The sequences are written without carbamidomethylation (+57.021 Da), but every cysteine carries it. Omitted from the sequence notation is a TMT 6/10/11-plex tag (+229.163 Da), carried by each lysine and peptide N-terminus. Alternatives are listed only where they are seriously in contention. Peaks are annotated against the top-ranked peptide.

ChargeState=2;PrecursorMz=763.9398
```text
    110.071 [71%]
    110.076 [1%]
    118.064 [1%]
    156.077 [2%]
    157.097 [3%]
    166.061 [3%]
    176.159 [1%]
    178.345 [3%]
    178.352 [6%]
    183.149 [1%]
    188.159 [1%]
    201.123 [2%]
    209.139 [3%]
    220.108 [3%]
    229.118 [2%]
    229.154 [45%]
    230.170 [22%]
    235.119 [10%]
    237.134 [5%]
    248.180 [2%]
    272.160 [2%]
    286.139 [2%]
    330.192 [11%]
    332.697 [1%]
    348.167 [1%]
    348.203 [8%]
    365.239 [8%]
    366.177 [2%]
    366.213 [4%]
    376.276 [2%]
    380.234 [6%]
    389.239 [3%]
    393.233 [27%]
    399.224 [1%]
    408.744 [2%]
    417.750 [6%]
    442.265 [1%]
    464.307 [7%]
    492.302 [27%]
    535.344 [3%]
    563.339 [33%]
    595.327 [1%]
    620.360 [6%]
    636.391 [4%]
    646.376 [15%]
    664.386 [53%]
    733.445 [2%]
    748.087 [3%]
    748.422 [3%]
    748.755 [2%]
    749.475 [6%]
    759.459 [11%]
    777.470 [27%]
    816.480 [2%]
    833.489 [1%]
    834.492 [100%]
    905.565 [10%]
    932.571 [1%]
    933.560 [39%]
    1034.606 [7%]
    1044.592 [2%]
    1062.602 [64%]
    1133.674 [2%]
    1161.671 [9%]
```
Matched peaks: y2+ +PL 229.154; y3+ +H 366.213; b1+ +Y 393.233; b2+ +V 492.302; b3+ +A 563.339; b4+ +T 664.386; b5+ +L 777.470; b6+ +G 834.492; b7+ +V 933.560; b8+ +E 1062.602; b9+ +V 1161.671; y3-H2O+ 348.203; b4-H2O+ 646.376; b5-H2O+ 759.459; b6-H2O+ 816.480; b8-H2O+ 1044.592; a1+ 365.239; a2+ 464.307; a3+ 535.344; a4+ 636.391; a5+ 749.475; a7+ 905.565; a8+ 1034.606; a9+ 1133.674; internal-GV 157.097; internal-VE-CO 201.123; internal-VH-CO 209.139; internal-VE 229.118; internal-HP 235.119; internal-VH 237.134; internal-VAT 272.160; internal-GVE 286.139; internal-EVH-H2O 348.167; internal-EVH 366.177; internal-LGVE 399.224; H immonium 110.071; tag ion 230.170
Peptide call: YVATLGVEVHPL
Match confidence: 0.99
Elemental formula: C69[13C]4H116N15[15N]O19; Calculated monoisotopic mass: 1525.8707 Da; Precursor error: -3.7 ppm; Share of listed intensity explained: 89%; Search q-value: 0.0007; Observed mass: 1525.865 Da; Specificity: one end was not made by the enzyme

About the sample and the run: The study covers Homo sapiens and Mus musculus. Conditions of this sample: material: patient-derived xenograft tumor; clinical group: ER-positive breast cancer; fraction: 04. The sample was digested using trypsin. Measured on LTQ Orbitrap (HCD).